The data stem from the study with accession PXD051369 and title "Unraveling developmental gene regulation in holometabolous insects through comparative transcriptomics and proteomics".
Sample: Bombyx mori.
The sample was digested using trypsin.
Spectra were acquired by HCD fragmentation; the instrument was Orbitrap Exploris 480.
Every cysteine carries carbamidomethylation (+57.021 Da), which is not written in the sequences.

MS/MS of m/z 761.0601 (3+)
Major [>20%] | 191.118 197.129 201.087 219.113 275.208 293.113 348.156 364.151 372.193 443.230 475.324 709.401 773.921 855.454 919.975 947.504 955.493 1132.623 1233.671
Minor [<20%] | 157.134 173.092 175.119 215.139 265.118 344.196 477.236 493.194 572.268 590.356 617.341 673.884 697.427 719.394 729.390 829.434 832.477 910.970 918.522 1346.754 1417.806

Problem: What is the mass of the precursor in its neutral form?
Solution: Neutral mass: 2280.158 Da; formula: (m/z − 1.00728) × 3.

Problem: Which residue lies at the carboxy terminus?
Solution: Lysine [K].

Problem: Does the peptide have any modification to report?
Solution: Yes: cyclisation to pyroglutamate on the N-terminus.

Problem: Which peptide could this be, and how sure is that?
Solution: [-17.0265]-QIFAEYEALTGKDIEDSIKK (confidence 99%)

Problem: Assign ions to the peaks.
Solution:
ion	m/z
b3+	372.193
y15++	855.454
y16++	919.975
y17++	955.493
int(AE)	201.087
y11+	1233.671
y10+	1132.623
int(AEY)	364.151
a2+	197.129
int(FA-CO)	191.118
y2+	275.208
int(FA)	219.113
b4+	443.230
y13++	709.401
y8+	947.504
y14++	773.921
int(EY)	293.113
int(FAE)	348.156
y4+	475.324
y16-H2O++	910.970
int(EY-CO)	265.118
y11++	617.341
a3+	344.196
y12++	673.884
y12+	1346.754
y7+	832.477
y5+	590.356
y6+	719.394
b5+	572.268
int(LT)	215.139
int(AEYE)	493.194
int(AE-CO)	173.092
int(YEAL)	477.236